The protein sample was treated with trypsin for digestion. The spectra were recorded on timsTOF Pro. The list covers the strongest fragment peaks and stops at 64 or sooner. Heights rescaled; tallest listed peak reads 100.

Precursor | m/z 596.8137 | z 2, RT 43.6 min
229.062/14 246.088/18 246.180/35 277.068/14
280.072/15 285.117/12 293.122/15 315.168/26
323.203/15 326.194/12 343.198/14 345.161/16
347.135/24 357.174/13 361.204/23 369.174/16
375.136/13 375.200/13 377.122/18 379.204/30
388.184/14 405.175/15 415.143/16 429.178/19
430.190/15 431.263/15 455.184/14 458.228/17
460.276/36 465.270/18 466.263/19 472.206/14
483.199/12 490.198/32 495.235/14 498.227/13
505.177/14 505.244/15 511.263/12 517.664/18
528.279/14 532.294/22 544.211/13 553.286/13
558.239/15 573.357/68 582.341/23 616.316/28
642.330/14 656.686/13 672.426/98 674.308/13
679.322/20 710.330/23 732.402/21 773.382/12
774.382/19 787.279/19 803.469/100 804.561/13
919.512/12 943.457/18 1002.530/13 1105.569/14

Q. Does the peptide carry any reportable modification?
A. No, nothing to report.

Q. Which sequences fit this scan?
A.
  SSTNMVIVDVK - almost certain

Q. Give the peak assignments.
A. y2 at 246.180, y3 at 361.204, y4 at 460.276, y5 at 573.357, y6 at 672.426, y7 at 803.469, y3-H2O at 343.198, int TNM at 347.135

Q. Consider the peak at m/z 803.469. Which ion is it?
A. The signal at m/z 803.469 is annotated y7: the last 7 residues (MVIVDVK), charge 1+.

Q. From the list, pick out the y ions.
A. y2, y3, y4, y5, y6 and y7.

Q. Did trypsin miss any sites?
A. There are none.

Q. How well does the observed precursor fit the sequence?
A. Expected m/z 596.8157; deviation -3.4 ppm.